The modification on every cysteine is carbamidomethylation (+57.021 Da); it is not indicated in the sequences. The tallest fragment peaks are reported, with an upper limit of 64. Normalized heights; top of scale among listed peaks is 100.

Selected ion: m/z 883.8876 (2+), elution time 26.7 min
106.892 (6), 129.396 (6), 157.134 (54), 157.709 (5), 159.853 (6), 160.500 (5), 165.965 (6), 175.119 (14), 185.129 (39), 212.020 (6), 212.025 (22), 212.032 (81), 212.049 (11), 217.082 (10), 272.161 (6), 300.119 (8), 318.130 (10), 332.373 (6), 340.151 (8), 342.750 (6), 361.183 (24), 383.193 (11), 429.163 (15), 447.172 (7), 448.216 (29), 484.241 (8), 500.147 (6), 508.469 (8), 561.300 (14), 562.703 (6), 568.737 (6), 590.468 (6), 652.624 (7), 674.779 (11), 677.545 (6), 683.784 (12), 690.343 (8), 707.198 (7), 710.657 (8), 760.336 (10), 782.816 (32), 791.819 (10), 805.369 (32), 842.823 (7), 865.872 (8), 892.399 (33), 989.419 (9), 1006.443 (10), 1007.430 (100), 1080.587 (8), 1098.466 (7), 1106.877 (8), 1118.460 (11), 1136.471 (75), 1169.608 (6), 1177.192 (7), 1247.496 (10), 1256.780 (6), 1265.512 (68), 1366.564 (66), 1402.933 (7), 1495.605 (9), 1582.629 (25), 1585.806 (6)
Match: AISETEEN[Deamidated]SDELSGER
Chance of being right: 0.99
Modified residues: deamidation on N8 | Precursor error: +6.6 ppm | Matched intensity: 70% | Protein: E3 ubiquitin-protein ligase Mdm2 (MDM2, Q00987) | Neutral mass: 1765.761 Da | Residues whose order the peaks leave open: A1-I2, G14-E15
Matched peaks:
1007.430	y9+
1136.471	y10+
1265.512	y11+
1366.564	y12+
157.134	a2+
185.129	b2+
892.399	y8+
805.369	y7+
782.816	y14-H2O++
448.216	y4+
1582.629	y14+
361.183	y3+
175.119	y1+
561.300	y5+
683.784	y12++
674.779	y12-H2O++
383.193	b4-H2O+
1118.460	y10-H2O+
217.082	internal-SE
760.336	b7+
318.130	internal-SET
791.819	y14++
1247.496	y11-H2O+
989.419	y9-H2O+
1495.605	y13+
484.241	b5-H2O+
690.343	y6+
300.119	internal-SET-H2O
447.172	internal-SETE
568.737	y10++
272.161	b3+

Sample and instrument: This sample is of Homo sapiens origin. Experimental condition: strain: U2OS; material: cells; method: Q Exactive HF; fraction: F0. The peptides come from proteins digested with trypsin. Ion dissociation was performed by HCD.